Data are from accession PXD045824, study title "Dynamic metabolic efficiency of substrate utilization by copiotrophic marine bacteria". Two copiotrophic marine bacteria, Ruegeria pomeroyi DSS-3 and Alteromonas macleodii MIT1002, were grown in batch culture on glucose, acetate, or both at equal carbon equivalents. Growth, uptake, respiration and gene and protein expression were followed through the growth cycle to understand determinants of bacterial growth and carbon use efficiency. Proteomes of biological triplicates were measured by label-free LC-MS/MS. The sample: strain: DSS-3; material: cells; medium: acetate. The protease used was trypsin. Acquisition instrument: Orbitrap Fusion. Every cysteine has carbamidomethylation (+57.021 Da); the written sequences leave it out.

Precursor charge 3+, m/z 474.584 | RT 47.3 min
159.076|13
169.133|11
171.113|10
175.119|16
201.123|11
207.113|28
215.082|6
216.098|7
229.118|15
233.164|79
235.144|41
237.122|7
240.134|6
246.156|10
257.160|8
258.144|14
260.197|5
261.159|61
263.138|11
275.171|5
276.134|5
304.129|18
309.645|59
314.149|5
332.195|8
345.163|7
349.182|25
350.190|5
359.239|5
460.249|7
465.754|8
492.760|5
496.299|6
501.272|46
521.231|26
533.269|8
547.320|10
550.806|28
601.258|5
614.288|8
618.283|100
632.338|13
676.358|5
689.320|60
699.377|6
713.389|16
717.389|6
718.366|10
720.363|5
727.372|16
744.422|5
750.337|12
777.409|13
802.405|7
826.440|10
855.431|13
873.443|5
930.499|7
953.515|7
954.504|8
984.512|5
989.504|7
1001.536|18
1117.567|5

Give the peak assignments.
275.171	y2 +QK
930.499	y8
465.754	y8++
1001.536	y9 +A
501.272	y9++
550.806	y10++ +V
632.338	y11++ +Y
159.076	b2 +GT
257.160	y2-H2O
258.144	y2-NH3
984.512	y9-NH3
492.760	y9-NH3++
304.129	b3-H2O

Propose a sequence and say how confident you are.
1) GTYVAADREALQK (99%)
Further peaks fit a co-eluting peptide: FLAPGDSSR, charge 2, m/z 475.24; its peaks: y1 175.119, b2 261.159, b3 332.195, y3 349.182, y5 521.231, y6 618.283, y7 689.320, y8 802.405